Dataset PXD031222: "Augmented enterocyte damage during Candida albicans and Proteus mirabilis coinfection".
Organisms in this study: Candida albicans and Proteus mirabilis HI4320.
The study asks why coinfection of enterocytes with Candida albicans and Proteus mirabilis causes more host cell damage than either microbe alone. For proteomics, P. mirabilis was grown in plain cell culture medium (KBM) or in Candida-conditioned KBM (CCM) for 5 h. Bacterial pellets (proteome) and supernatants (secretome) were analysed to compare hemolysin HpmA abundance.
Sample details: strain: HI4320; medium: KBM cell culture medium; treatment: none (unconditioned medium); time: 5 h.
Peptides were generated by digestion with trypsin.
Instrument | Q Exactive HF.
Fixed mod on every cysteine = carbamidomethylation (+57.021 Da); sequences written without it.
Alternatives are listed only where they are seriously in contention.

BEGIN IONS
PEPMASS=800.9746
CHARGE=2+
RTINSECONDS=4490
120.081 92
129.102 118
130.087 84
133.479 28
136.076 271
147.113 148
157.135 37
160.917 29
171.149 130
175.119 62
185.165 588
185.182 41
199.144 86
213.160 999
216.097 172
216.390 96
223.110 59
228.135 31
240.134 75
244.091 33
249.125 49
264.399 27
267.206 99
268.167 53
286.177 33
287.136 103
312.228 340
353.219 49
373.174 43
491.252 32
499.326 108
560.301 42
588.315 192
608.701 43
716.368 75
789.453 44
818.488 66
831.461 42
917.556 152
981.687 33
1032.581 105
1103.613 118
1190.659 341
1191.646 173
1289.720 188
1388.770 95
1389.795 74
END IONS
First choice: VLVVSADVYRPAAIK (firm)
Mass error: -0.1 ppm; Matched intensity: 69%; Protein match: Signal recognition particle protein (ffh, B4EUW3); Protein's organism: Proteus mirabilis; Precursor neutral mass: 1599.935 Da
Ion assignments: {"b2": 213.160, "a2": 185.165, "y11": 1190.659, "b3": 312.228, "Imm-Y": 136.076, "y12": 1289.720, "y8": 917.556, "y1": 147.113, "internal-VV-CO": 171.149, "y1-H2O": 129.102, "y10": 1103.613, "y5": 499.326, "y9": 1032.581, "internal-VV": 199.144, "y1-NH3": 130.087, "internal-PAA": 240.134, "y7": 818.488, "internal-VVS-H2O": 268.167, "internal-PAAI": 353.219, "internal-VSAD": 373.174, "internal-VVS": 286.177}